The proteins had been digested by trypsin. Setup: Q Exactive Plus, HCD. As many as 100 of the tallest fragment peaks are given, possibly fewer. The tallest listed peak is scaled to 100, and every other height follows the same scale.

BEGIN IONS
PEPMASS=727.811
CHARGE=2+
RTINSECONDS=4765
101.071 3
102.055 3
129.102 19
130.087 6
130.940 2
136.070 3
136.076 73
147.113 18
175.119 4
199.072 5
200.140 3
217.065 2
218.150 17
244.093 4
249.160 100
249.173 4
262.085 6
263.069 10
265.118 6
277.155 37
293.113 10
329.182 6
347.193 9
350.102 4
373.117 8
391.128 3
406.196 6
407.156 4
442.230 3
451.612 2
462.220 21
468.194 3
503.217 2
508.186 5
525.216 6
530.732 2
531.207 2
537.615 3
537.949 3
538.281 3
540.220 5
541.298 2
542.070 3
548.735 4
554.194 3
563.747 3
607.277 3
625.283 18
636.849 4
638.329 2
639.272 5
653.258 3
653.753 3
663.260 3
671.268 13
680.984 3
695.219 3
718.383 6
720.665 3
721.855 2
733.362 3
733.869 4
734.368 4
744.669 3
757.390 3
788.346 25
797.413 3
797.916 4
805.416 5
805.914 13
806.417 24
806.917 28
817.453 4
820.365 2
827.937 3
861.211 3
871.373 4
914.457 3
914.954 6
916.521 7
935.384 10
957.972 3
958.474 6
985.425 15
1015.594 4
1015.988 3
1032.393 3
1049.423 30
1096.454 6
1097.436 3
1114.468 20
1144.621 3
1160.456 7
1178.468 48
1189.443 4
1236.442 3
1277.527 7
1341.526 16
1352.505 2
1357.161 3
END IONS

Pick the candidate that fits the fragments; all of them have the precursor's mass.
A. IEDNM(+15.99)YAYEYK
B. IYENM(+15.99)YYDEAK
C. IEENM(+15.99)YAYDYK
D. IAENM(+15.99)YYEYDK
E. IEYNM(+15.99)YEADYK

The answer is B. The matched b and y ions number 3 for A, 15 for B, 3 for C, 3 for D and 10 for E.

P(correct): 0.99
Annotated peaks:
mz,ion
102.055,imm E
129.102,y1-H2O
130.087,y1-NH3
136.076,imm Y
147.113,y1
200.140,y2-H2O
218.150,y2
244.093,internal EN
249.160,a2
262.085,internal NM(+15.99)
265.118,internal YE-CO
277.155,b2
293.113,internal YE
329.182,y3-H2O
347.193,y3
373.117,internal ENM(+15.99)-H2O
391.128,internal ENM(+15.99)
406.196,b3
407.156,internal YEN
462.220,y4
468.194,y7^2+
503.217,b4-NH3
525.216,y8^2+
554.194,internal YENM(+15.99)
607.277,y5-H2O
625.283,y5
639.272,y10-CH4SO^2+
671.268,y10^2+
788.346,y6
935.384,y7
985.425,y8-CH4SO
1032.393,y8-NH3
1049.423,y8
1114.468,y9-CH4SO
1160.456,y9-H2O
1178.468,y9
1277.527,y10-CH4SO
1341.526,y10